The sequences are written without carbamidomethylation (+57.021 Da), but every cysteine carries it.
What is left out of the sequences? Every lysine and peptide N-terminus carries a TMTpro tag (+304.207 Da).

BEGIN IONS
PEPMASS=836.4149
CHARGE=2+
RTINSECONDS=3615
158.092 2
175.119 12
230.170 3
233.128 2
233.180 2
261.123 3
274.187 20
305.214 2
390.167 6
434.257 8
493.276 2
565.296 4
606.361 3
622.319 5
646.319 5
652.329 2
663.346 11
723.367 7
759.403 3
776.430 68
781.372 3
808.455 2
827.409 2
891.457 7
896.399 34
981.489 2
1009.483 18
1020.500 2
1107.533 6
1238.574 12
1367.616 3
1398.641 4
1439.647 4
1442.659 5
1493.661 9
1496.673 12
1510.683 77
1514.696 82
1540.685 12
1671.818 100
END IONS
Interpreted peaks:
| m/z | ion |
|---|---|
| 175.119 | y(1) +R |
| 274.187 | y(2) +V |
| 663.346 | y(5) +PYE |
| 776.430 | y(6) +L |
| 891.457 | y(7) +D |
| 1020.500 | y(8) +E |
| 1107.533 | y(9) +S |
| 1238.574 | y(10) +M |
| 434.257 | b(1) +E |
| 565.296 | b(2) +M |
| 652.329 | b(3) +S |
| 781.372 | b(4) +E |
| 896.399 | b(5) +D |
| 1009.483 | b(6) +L |
| 1398.641 | b(9) +PYE |
| 158.092 | y(1)-NH3 |
| 646.319 | y(5)-NH3 |
| 759.403 | y(6)-NH3 |
| 981.489 | a(6) |
| 827.409 | prec-H2O^2 |
| 1671.818 | prec |
| 390.167 | internal PYE |
| 305.214 | cleaved tag |
Proposed sequence: EMSEDLPYEVR, almost certain, 99%
Mods: only the fixed ones
Elemental formula: C66[13C]7H115N15[15N]2O25S
Theoretical neutral mass: 1670.8146 Da
Error: +0.4 ppm
Share of listed intensity explained: 59%
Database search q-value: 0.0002
Taxon: Rattus norvegicus
Residues the ladder does not order: P7-E9

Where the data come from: The biological material was derived from Rattus norvegicus. Conditions of this sample: material: hippocampus; time: aged (70 weeks old at start); tmt mix: ethanol gavage and water gavage rats; fraction: 7. The proteins were cleaved with trypsin. Measured on Q Exactive HF.